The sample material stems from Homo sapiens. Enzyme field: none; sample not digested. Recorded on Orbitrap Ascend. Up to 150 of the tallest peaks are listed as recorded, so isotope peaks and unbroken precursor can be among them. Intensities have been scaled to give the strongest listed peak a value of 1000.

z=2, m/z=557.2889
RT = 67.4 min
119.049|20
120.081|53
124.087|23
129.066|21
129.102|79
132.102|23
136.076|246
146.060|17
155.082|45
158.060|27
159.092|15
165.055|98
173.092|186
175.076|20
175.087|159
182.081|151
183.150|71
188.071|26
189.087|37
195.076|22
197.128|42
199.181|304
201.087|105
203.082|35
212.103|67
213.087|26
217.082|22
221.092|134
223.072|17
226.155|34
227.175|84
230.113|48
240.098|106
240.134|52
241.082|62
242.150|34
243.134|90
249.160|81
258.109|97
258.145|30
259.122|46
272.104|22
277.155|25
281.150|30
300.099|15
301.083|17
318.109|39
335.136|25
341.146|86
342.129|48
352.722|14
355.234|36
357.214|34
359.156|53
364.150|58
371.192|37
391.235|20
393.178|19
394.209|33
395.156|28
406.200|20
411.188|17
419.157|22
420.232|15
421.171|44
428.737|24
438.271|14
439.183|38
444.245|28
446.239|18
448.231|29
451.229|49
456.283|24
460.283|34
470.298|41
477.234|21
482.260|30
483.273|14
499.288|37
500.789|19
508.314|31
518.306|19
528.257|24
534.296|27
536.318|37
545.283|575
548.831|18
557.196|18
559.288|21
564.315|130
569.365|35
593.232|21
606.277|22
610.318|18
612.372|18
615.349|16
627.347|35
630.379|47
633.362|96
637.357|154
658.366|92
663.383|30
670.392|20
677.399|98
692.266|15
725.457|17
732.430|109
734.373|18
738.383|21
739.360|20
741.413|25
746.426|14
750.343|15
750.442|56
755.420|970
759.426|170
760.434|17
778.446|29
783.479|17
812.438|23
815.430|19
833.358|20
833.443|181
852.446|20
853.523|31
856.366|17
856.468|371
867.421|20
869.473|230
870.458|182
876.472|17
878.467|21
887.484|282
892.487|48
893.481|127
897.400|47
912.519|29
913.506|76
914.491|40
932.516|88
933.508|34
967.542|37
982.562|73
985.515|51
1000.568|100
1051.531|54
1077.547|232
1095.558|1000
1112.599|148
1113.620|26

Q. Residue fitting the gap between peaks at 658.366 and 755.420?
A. Peak-to-peak difference 97.054; matches proline (P), residue mass 97.053.

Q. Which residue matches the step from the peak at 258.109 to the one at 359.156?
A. The match is threonine (T): gap 101.047, residue mass 101.048.

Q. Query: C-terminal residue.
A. W = tryptophan.

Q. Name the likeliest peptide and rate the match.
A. QETPLPRSW (prob. 99%)

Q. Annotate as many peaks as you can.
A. imm(W) (159.092) | a2 (230.113) | b2-H2O (240.098) | b2-NH3 (241.082) | b2 (258.109) | b3-H2O (341.146) | b3-NH3 (342.129) | b3 (359.156) | y7++ (428.737) | b4-NH3 (439.183) | b8-H2O++ (446.239) | y3 (448.231) | y4-NH3 (528.257) | y4 (545.283) | y5 (658.366) | y6 (755.420) | y7 (856.468) | y8 (985.515)
Further peaks fit a co-eluting peptide: AEYIEKVVY (2+, m/z 557.30): y1 (182.081) | b2 (201.087) | y2 (281.150) | b3 (364.150) | b4 (477.234) | y4 (508.314) | b5 (606.277) | y5 (637.357) | b6 (734.373) | y6 (750.442) | b7 (833.443) | y7 (913.506) | b8 (932.516)